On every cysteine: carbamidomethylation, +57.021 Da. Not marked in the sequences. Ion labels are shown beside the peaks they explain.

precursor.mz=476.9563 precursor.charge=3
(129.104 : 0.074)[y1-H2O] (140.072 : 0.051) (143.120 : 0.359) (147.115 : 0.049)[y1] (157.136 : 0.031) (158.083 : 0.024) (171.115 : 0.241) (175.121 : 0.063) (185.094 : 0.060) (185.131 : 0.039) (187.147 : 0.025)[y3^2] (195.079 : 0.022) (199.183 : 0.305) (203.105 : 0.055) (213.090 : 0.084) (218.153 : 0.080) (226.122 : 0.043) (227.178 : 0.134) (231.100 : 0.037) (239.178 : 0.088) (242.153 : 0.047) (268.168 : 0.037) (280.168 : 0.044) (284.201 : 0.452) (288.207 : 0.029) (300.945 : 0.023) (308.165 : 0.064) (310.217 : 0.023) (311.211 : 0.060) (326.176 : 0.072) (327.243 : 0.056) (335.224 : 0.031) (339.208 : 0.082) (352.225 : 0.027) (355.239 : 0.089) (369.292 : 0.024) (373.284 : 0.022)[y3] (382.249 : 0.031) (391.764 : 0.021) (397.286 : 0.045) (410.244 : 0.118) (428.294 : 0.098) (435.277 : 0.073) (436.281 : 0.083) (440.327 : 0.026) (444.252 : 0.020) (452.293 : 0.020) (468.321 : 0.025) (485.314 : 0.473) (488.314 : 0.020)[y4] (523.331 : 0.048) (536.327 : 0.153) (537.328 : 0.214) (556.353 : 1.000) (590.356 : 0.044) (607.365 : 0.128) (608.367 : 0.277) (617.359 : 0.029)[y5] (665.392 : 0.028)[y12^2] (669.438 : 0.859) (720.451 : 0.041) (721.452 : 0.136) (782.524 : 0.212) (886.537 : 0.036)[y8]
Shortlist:
1. VSDKIGVIEN[Deamidated]LLK, probability 0.50

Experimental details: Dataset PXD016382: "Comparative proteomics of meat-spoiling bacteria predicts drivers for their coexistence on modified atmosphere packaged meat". Conditions of this sample: material: bacterial cells; medium: meat simulation medium; time: exponential growth phase. Peptides were produced with trypsin as the protease. The spectra come from Q Exactive HF-X, and fragmentation was by HCD.